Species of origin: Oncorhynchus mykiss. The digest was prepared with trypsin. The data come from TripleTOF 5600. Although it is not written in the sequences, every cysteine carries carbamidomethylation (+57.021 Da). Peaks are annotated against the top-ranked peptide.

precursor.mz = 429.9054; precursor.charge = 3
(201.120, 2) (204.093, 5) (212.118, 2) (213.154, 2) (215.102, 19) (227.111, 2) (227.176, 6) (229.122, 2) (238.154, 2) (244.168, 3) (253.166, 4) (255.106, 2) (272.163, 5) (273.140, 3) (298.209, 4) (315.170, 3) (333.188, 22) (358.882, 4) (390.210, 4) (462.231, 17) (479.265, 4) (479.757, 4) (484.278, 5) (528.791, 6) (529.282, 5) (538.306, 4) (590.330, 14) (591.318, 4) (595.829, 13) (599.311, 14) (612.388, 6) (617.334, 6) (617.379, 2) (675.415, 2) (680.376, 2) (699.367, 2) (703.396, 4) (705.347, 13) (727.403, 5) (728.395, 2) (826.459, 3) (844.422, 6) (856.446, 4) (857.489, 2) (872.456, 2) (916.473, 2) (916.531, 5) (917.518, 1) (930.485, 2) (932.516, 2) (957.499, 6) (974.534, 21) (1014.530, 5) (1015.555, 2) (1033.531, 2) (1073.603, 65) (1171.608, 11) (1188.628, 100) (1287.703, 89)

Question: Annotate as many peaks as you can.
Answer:
333.188 → y3
462.231 → y4
590.330 → y5
705.347 → y6
974.534 → y8
1073.603 → y9
1188.628 → y10
215.102 → b2
528.791 → b9²⁺
844.422 → y7-NH3
957.499 → y8-NH3
479.265 → y8-NH3²⁺
1171.608 → y10-NH3
680.376 → b6-H2O
1287.703 → p

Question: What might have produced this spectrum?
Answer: VDVIRDKETGR [99%]

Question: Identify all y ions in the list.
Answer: y3, y4, y5, y6, y8, y9 and y10.

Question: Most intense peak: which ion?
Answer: At m/z 1188.628: y10, corresponding to the last 10 residues (DVIRDKETGR), charge 1+.

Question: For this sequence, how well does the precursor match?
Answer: By calculation the m/z is 429.9054, which means an error of +0.1 ppm.